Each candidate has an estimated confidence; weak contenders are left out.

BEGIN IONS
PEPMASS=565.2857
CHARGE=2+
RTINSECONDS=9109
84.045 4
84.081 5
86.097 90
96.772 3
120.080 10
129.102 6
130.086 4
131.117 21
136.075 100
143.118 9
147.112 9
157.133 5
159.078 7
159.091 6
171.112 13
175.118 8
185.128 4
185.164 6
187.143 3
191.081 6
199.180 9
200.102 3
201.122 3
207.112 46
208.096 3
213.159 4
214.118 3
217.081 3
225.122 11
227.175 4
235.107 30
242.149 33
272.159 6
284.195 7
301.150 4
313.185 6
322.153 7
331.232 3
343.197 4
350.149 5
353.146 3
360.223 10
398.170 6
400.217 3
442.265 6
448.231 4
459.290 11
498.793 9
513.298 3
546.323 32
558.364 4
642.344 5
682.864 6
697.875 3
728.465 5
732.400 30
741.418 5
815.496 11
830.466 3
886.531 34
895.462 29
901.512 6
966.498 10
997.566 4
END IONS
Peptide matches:
#1 YAYWSVNVK (high, 99%)
PTMs: none
Explained intensity: 49%
Bonds covered: 7 of 8
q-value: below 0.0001
Measured neutral mass: 1128.557 Da
Order not shown by the fragments: N7-V8
Assignments: 84.081 = imm. K-NH3, 129.102 = y1-H2O, 130.086 = y1-NH3, 136.075 = imm. Y, 147.112 = y1, 159.091 = imm. W, 207.112 = a2, 214.118 = int. VN, 235.107 = b2, 301.150 = int. SVN, 322.153 = int. YW-CO, 343.197 = y3-NH3, 350.149 = int. YW, 360.223 = y3, 398.170 = b3, 442.265 = y4-NH3, 448.231 = y7²⁺, 459.290 = y4, 546.323 = y5, 732.400 = y6, 895.462 = y7, 966.498 = y8
Likely co-fragmented peptide: LQASGLVQALK (2+), giving 242.149 = b2, 313.185 = b3, 331.232 = y3, 400.217 = b4, 728.465 = y7, 815.496 = y8, 886.531 = y9

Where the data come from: Recorded for this sample: organism: Synechococcus; treatment: cyanophage infection. The protein sample was treated with trypsin for digestion. Acquisition: HCD on Q Exactive.